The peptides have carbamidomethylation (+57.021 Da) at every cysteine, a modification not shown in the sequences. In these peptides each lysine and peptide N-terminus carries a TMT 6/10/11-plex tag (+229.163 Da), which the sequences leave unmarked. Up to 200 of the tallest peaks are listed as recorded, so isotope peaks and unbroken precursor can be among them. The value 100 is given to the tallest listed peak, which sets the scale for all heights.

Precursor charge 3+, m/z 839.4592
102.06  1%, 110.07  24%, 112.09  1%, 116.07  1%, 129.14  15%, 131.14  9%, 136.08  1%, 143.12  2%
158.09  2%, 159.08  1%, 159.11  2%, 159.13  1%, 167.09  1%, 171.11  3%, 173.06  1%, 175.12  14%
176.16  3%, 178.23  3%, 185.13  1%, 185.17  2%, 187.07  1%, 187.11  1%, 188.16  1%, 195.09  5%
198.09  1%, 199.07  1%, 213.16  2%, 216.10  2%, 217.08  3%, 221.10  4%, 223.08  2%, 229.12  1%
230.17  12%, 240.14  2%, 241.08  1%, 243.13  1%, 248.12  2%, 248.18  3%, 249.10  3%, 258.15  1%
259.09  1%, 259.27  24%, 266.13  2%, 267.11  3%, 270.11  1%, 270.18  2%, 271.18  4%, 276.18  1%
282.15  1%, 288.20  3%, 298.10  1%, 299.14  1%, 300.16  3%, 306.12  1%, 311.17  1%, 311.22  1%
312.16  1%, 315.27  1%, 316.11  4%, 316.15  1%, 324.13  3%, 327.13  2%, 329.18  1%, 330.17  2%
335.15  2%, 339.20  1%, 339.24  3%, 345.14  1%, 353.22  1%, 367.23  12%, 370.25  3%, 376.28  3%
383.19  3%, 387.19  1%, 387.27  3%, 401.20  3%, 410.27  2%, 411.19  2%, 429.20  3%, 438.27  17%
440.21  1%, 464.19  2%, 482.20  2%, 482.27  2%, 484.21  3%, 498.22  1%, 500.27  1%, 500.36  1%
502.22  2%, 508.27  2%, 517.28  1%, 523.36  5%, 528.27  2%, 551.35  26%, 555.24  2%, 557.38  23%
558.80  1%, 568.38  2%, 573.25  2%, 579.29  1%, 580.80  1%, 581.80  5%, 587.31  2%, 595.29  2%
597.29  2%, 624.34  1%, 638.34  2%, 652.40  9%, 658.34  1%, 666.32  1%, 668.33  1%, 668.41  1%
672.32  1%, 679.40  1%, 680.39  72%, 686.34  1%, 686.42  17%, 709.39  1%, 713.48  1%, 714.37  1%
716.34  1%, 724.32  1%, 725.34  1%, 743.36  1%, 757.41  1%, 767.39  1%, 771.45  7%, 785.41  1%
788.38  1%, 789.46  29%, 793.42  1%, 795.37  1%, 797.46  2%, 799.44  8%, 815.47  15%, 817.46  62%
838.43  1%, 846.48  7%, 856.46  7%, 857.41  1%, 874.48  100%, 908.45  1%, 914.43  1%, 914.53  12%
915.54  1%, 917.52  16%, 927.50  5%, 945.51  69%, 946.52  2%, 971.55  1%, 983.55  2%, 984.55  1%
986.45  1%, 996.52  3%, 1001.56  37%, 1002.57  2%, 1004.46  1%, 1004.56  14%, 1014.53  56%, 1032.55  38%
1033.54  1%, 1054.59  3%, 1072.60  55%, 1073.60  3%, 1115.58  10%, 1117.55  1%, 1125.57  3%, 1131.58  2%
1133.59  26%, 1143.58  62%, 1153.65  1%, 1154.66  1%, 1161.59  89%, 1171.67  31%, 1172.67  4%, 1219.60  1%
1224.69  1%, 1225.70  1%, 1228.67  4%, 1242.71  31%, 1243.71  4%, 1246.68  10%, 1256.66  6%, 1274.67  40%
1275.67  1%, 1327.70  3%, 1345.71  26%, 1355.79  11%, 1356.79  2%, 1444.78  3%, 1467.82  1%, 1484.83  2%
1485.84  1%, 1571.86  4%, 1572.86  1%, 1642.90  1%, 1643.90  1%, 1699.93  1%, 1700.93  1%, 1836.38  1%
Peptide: HALEHGASELAVASVEEGIVLR (confidence 99%)
Elemental formula: C107[13C]4H183N30[15N]O35; Calculated mass: 2515.3597 Da; Error: -1.6 ppm; Intensity explained: 88%; Backbone bonds with an ion: 21 of 21; Taxon: Bacillus subtilis
Peak annotations:
y1+ +R	175.12
y2+ +L	288.20
y3+ +V	387.27
y4+ +I	500.36
y5+ +G	557.38
y6+ +E	686.42
y7+ +E	815.47
y8+ +V	914.53
y9+ +S	1001.56
y10+ +A	1072.60
y11+ +V	1171.67
y12+ +A	1242.71
y13+ +L	1355.79
y14+ +E	1484.83
y15+ +S	1571.86
y16+ +A	1642.90
y17+ +G	1699.93
b1+ +H	367.23
b2+ +A	438.27
b3+ +L	551.35
b3++	276.18
b4+ +E	680.39
b5+ +H	817.46
b6+ +G	874.48
b7+ +A	945.51
b8+ +S	1032.55
b9+ +E	1161.59
b10+ +L	1274.67
b11+ +A	1345.71
b12+ +V	1444.78
y1-NH3+	158.09
y2-NH3+	271.18
y3-NH3+	370.25
y6-H2O+	668.41
y7-H2O+	797.46
y9-H2O+	983.55
y10-H2O+	1054.59
y11-H2O+	1153.65
y12-H2O+	1224.69
y14-NH3+	1467.82
b5-H2O+	799.44
b6-H2O+	856.46
b7-H2O+	927.50
b8-H2O+	1014.53
b9-H2O+	1143.58
b10-H2O+	1256.66
b11-H2O+	1327.70
a1+	339.24
a2+	410.27
a3+	523.36
a4+	652.40
a5+	789.46
a6+	846.48
a7+	917.52
a9+	1133.59
a10+	1246.68
AV-CO internal	143.12
AS internal	159.08
SV-CO internal	159.11
HG-CO internal	167.09
AV internal	171.11
AL internal	185.13
IV-CO internal	185.17
EG internal	187.07
SV internal	187.11
HG internal	195.09
GAS-H2O internal	198.09
SE-H2O internal	199.07
IV internal	213.16
GAS internal	216.10
SE internal	217.08
VE internal	229.12
VAS-H2O internal	240.14
EE-H2O internal	241.08
LE internal	243.13
EH-H2O internal	249.10
VAS internal	258.15
EE internal	259.09
HGA internal	266.13
EH internal	267.11
GIV internal	270.18
EGI-H2O internal	282.15
EEG-H2O internal	298.10
EGI internal	300.16
EHG-H2O internal	306.12
SEL-H2O internal	312.16
EEG internal	316.11
SVE internal	316.15
EHG internal	324.13
AVAS internal	329.18
SEL internal	330.17
GASE internal	345.14
ASVE internal	387.19
ASEL internal	401.20
EEGI internal	429.20
imm E	102.06
imm H	110.07
imm R-NH3	112.09
cleaved tag	230.17
tag reporter	129.14
tag reporter	131.14
y8+ 13C	915.54
b7+ 13C	946.52
y9-H2O+ 13C	984.55
y9+ 13C	1002.57
y10+ 13C	1073.60
y11-H2O+ 13C	1154.66
y11+ 13C	1172.67
y12-H2O+ 13C	1225.70
y12+ 13C	1243.71
b10+ 13C	1275.67
y13+ 13C	1356.79
y14+ 13C	1485.84
y15+ 13C	1572.86
y16+ 13C	1643.90
y17+ 13C	1700.93

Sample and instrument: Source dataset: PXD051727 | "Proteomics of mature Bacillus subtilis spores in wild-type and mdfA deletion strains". The origin of the sample is Bacillus subtilis PY79. The sample: strain: PY79; material: mature spores; extract: high pH reversed-phase peptide fraction; fraction: 3. Proteins were digested with trypsin. Which instrument? Orbitrap Fusion.